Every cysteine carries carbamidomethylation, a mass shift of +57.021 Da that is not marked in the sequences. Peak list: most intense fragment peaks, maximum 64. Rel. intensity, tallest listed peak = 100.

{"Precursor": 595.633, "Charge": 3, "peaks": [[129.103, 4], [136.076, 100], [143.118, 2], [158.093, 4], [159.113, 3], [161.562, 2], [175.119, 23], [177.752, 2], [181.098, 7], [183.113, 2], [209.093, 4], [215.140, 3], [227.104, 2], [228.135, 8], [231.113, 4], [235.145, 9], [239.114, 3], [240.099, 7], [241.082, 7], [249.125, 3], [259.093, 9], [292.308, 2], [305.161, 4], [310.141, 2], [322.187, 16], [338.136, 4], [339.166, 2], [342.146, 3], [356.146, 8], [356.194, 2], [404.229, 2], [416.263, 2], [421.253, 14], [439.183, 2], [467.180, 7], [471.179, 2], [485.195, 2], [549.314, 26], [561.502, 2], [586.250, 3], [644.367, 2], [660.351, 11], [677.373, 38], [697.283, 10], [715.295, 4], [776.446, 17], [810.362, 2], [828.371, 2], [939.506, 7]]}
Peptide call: EPEEFTLYVQQVFR
Confidence: very strong, 99%
Molecular formula: C83H121N19O25
Calculated monoisotopic mass: 1783.8781 Da
Explained intensity: 82%
Backbone bonds with an ion: 10 of 13
Protein: Uncharacterized protein (SMACR_02856, A0A8S8ZPR3)
Precursor neutral mass: 1783.877 Da
Peak assignments:
136.076	immonium Y
158.093	y1-NH3
175.119	y1
209.093	b2-H2O
215.140	internal-TL
227.104	b2
228.135	internal-VQ
231.113	internal-FT-H2O
241.082	internal-EE-H2O
249.125	internal-FT
259.093	internal-EE
305.161	y2-NH3
322.187	y2
338.136	b3-H2O
356.146	b3
356.194	internal-VQQ
404.229	y3-NH3
421.253	y3
467.180	b4-H2O
485.195	b4
549.314	y4
660.351	y5-NH3
677.373	y5
715.295	b6-H2O
776.446	y6
828.371	b7-H2O
939.506	y7

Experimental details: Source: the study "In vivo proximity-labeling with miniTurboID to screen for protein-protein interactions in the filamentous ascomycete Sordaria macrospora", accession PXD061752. organism=Sordaria macrospora. Recorded for this sample: material: mycelium, biotin affinity-enriched proteins; medium: Biomalt maize medium. enzyme=trypsin. Instrument used: Q Exactive HF. Where isotope peaks gave a fragment's charge, it was converted to its singly charged m/z.